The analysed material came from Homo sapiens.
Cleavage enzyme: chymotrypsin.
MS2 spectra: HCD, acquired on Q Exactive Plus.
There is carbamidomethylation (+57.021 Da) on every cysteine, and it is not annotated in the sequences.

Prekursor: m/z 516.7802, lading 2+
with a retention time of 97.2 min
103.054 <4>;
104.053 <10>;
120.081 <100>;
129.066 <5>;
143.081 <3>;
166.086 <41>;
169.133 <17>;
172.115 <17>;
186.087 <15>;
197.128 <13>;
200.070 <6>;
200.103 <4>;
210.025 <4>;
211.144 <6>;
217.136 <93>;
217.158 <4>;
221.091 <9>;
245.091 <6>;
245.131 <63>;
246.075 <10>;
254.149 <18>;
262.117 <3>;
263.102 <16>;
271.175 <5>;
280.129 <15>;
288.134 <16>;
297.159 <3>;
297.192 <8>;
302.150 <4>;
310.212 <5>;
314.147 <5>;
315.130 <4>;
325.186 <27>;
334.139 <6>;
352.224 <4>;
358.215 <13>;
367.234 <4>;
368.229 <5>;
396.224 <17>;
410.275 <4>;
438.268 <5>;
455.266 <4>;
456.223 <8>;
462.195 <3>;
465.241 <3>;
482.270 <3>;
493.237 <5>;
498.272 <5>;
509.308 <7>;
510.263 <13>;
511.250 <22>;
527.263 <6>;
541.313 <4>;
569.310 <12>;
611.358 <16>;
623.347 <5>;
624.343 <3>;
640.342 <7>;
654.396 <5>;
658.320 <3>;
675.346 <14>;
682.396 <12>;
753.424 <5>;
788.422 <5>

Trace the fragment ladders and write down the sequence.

The precursor ion at m/z 516.7802 carries charge 2+, so its neutral mass is 1031.546 Da.

From a start of water plus a proton (19.018), the y ions read from the C-terminal end:
y1 166.086: +147.068 = F
y2 280.129: +114.043 = N
y? 675.346: +395.217 = an open gap
y? 788.422: +113.076 = L/I
Last y -> MH+ (whole peptide): 244.13 = a gap that could be F + P, or L/I + M

b series (read from the N-terminus; start 1.007, a proton):
b2 245.131: +244.124 = a gap that could be F + P, or L/I + M
b3 358.215: +113.084 = L/I
b4 455.266: +97.051 = P
b? 611.358: +156.092 = a gap that could be R, or G + V
b? 682.396: +71.038 = A
b? 753.424: +71.028 = A
Final b -> MH+ less water: 261.12 = a gap that could be F + N

Partial sequence: <244.124>LP<156.092>AANF. Each L may be isoleucine.

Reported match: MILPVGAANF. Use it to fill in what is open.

244.124 Da is MI, whose residues add up to 244.125.
156.092 Da is VG, whose residues add up to 156.090.
Calculated mass 1031.547 Da; observed 1031.546 Da.

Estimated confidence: 0.99
Explained peaks:
166.09	y(1) +F
280.13	y(2) +N
675.35	y(7)
788.42	y(8) +L
245.13	b(2) +MI
358.22	b(3) +L
455.27	b(4) +P
611.36	b(6) +VG
682.40	b(7) +A
753.42	b(8) +A
262.12	y(2)-H2O
263.10	y(2)-NH3
334.14	y(3)-NH3
462.20	y(5)-NH3
658.32	y(7)-NH3
217.14	a(2)
654.40	a(7)
129.07	internal GA
143.08	internal AA
169.13	internal PV-CO
186.09	internal AN
197.13	internal PV
200.10	internal GAA
211.14	internal LP
254.15	internal PVG
310.21	internal LPV
314.15	internal GAAN
325.19	internal PVGA
367.23	internal LPVG
396.22	internal PVGAA
510.26	internal PVGAAN
104.05	imm. M
120.08	imm. F